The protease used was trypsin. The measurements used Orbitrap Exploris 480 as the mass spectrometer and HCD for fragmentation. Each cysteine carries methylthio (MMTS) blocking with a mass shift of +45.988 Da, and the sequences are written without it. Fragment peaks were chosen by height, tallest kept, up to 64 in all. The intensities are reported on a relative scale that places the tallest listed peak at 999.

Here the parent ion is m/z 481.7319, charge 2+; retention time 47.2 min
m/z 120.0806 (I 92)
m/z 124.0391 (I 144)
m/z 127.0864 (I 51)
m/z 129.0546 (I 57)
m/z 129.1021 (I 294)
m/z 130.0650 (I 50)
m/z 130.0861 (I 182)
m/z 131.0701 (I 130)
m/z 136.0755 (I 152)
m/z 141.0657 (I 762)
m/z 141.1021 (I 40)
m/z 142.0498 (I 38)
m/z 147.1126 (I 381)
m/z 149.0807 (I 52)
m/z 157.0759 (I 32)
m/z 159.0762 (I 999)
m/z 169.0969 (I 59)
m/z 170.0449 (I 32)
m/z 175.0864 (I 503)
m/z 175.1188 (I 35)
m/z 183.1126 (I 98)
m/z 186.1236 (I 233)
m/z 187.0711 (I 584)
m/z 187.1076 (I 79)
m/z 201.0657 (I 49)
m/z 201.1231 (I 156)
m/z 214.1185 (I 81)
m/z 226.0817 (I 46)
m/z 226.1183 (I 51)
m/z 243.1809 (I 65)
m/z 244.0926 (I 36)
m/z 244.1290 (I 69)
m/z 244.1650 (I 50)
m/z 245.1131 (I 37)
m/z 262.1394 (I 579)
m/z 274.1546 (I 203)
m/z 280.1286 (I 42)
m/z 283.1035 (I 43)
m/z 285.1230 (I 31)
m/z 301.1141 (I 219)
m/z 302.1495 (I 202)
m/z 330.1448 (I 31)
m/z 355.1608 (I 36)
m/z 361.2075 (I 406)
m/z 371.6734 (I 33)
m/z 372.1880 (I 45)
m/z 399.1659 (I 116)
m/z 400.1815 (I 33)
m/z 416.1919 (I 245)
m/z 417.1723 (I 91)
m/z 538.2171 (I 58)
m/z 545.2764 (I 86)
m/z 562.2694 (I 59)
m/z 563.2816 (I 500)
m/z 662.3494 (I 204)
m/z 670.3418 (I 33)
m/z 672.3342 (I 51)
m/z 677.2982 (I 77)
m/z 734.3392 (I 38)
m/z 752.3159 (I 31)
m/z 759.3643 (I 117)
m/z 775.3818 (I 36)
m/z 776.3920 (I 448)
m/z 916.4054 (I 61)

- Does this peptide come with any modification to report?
  Yes. Modification(s): oxidation on W5.

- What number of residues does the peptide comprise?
  8 residues in total.

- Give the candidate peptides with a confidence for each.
  GENVW[Oxidation]VDK
ID confidence: good

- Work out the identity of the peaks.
  y1-H2O 129.1021; y1-NH3 130.0861; y1 147.1126; a2 159.0762; int NV-CO 186.1236; b2 187.0711; int NV 214.1185; int EN-H2O 226.0817; int EN 244.0926; y2-H2O 244.1290; y2-NH3 245.1131; y2 262.1394; int VW[Oxidation]-CO 274.1546; b3-H2O 283.1035; b3 301.1141; int VW[Oxidation] 302.1495; y3 361.2075; a4 372.1880; b4 400.1815; int NVW[Oxidation] 416.1919; y4-H2O 545.2764; y4 563.2816; y5 662.3494; y6-NH3 759.3643; y6 776.3920

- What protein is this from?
  Elongation factor Tu (AXG93_1052s1180, A0A176VVX8), residues 303 to 310 (not unique: other genes encoding it, 1).

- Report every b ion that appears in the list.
  b2, b3 and b4.

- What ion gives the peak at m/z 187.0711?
  m/z 187.0711 = b2; the first 2 residues (GE), charge 1+.

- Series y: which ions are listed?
  y1, y2, y3, y4, y5 and y6.